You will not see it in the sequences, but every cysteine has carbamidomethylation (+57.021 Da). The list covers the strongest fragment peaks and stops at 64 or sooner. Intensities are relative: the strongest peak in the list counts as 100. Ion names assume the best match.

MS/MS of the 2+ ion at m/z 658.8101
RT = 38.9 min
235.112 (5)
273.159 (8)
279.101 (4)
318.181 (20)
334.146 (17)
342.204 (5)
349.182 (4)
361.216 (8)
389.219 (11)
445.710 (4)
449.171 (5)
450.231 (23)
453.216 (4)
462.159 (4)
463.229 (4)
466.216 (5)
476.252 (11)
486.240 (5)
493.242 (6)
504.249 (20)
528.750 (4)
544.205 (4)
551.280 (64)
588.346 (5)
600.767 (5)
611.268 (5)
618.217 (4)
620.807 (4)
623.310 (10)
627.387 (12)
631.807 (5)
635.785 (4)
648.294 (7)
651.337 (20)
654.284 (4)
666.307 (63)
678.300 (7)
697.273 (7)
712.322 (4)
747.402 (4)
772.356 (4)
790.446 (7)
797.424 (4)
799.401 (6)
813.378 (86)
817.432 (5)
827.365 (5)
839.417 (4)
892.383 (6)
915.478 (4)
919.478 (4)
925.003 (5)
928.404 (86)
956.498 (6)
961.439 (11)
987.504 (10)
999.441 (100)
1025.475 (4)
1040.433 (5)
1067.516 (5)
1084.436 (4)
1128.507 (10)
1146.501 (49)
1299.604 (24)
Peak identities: b3 (318.181); y3 (349.182); b4 (389.219); int ADFD (449.171); y4 (450.231); a5 (476.252); b5-H2O (486.240); b5 (504.249); y5 (551.280); y6-H2O (648.294); y6 (666.307); y7 (813.378); y8 (928.404); y9 (999.441); y10-H2O (1128.507); y10 (1146.501)
Likeliest peptide: GLFADFDTTSSR
ID confidence: very strong
Chemical formula: C57H85N15O21
Monoisotopic mass: 1315.6044 Da
Precursor mass error: +0.9 ppm
Precursor neutral mass: 1315.606 Da

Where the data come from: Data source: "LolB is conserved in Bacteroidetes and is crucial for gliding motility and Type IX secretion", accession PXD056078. Sample origin: Flavobacterium johnsoniae. The digesting enzyme was trypsin. For these measurements the instrument was timsTOF Pro.